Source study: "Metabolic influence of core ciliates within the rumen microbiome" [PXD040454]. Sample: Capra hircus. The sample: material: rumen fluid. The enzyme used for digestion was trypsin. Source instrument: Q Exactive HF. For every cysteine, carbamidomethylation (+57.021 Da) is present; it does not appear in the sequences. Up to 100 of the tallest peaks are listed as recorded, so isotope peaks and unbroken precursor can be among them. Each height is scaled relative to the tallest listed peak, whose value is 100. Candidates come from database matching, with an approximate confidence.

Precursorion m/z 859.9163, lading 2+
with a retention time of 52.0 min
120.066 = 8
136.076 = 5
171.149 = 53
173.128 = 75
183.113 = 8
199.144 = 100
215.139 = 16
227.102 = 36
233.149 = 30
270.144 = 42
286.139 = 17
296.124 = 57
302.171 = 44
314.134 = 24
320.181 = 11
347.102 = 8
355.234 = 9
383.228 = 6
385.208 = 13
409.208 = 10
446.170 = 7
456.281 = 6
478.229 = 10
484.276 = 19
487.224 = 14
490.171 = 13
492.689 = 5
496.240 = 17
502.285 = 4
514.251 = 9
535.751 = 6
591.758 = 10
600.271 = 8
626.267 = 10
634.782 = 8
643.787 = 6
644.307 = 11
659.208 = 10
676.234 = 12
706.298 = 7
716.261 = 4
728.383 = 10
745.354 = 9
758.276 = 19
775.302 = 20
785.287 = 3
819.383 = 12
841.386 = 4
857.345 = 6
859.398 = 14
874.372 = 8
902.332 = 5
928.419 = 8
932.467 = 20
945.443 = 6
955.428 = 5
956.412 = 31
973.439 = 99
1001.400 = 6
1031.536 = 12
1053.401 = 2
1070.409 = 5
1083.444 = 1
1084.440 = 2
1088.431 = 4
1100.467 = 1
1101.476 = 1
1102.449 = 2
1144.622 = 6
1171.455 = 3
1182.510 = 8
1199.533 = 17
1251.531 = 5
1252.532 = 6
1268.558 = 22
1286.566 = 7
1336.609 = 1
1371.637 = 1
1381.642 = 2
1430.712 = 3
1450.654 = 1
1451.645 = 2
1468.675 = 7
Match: VVVGECTNNPESISLT
Posterior probability: 99%
PTMs: only the fixed ones; Elemental formula: C71H119N19O28S; Precursor error: -0.7 ppm; Share of listed intensity explained: 62%; Cleavages seen: 11 of 15; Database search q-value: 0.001; Termini: one end was not made by the enzyme; Order taken from the database: V3-G4, P10-E11
Identified fragments:
ion	m/z
y1	120.066
a2	171.149
b2	199.144
y2-H2O	215.139
internal-PE	227.102
y2	233.149
internal-VGE	286.139
internal-PES-H2O	296.124
y3-H2O	302.171
internal-PES	314.134
y3	320.181
internal-GEC	347.102
b4	355.234
internal-VVGE	385.208
internal-VGEC	446.170
a5	456.281
b5	484.276
internal-CTNN	490.171
y5-H2O	502.285
internal-PESIS	514.251
b6	644.307
y7-H2O	728.383
b7	745.354
b8-H2O	841.386
a9	945.443
b9-H2O	955.428
b9-NH3	956.412
b9	973.439
b11-NH3	1182.510
b11	1199.533
b12-H2O	1268.558
b12	1286.566
b13-H2O	1381.642
b14-H2O	1468.675